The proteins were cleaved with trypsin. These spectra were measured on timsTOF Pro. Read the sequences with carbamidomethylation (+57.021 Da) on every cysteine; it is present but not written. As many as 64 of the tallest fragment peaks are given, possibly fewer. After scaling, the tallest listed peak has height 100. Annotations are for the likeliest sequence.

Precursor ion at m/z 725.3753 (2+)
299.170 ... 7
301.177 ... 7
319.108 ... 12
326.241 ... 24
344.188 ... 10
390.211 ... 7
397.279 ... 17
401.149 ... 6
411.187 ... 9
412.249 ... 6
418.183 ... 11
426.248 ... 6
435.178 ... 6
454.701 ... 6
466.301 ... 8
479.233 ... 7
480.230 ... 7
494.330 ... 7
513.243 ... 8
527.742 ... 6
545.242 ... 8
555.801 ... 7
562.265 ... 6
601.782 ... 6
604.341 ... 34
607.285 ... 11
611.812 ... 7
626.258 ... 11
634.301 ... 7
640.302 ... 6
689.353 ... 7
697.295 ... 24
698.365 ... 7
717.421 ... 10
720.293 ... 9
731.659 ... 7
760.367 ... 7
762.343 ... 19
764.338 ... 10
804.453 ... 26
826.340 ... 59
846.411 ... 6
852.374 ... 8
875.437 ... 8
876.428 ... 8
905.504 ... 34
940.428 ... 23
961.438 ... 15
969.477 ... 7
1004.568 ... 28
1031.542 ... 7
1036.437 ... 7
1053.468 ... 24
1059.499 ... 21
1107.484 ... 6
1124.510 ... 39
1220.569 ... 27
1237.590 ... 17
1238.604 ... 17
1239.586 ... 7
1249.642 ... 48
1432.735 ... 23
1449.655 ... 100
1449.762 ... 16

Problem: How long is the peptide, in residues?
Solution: Residue count: 13.

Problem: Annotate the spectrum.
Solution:
internal-LAN 299.170
b3 326.241
b4 397.279
y4 479.233
y5-CH4SO 562.265
y5 626.258
y6 697.295
y7-CH4SO 762.343
y7 826.340
y9-NH3 1036.437
y9 1053.468
y10-NH3 1107.484
y10 1124.510
y11-NH3 1220.569
y11 1237.590
y11+i 1238.604

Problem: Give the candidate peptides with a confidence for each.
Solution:
* VILANLEAM(ox)AM(ox)NK: confident, 99%

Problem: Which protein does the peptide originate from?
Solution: Beta-hexosaminidase (LOC113049526, A0A6P6K7A0, Carassius auratus), residues 221 to 233; it is shared, with other genes numbering 25.